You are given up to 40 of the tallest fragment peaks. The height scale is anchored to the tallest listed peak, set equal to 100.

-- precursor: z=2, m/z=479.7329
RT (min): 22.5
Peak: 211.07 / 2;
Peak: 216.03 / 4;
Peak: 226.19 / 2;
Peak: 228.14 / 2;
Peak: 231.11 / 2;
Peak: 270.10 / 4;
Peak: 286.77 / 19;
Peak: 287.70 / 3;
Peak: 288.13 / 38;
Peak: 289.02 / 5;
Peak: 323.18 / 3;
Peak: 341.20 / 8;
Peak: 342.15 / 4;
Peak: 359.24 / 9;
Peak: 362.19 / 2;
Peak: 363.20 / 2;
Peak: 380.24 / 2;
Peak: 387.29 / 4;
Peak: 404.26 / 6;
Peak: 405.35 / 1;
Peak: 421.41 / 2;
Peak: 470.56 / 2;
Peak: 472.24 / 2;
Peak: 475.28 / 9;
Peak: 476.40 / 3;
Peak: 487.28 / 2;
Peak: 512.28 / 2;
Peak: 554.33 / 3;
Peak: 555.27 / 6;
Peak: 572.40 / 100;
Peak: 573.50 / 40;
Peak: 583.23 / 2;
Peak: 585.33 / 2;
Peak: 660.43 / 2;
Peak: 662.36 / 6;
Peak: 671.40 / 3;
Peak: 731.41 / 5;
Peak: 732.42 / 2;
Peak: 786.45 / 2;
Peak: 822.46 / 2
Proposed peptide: GDDVPAGTAR
Reliability: near certain
Mods: none
Chemical formula: C38H63N13O16
Monoisotopic mass: 957.4516 Da
Bonds covered: 5 of 9
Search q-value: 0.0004
Peaks accounted for: 228.14 [y2-H2O]; 270.10 [b3-H2O]; 286.77 [y6^2]; 288.13 [b3]; 359.24 [a4]; 404.26 [y4]; 405.35 [y4 13C]; 475.28 [y5]; 476.40 [y5 13C]; 554.33 [y6-H2O]; 572.40 [y6]; 573.50 [y6 13C]; 671.40 [y7]; 786.45 [y8]

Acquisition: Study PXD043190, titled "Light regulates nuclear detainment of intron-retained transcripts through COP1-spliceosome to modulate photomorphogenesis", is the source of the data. The sample originates from Arabidopsis thaliana. Experimental condition: genotype: DCS6 overexpression (YFP tag); treatment: immunoprecipitation bait DCS6 (YFP tag). Cleavage enzyme: trypsin. Note that the data were acquired on Orbitrap Fusion with HCD fragmentation. Fragment m/z values are accurate only to about 0.5.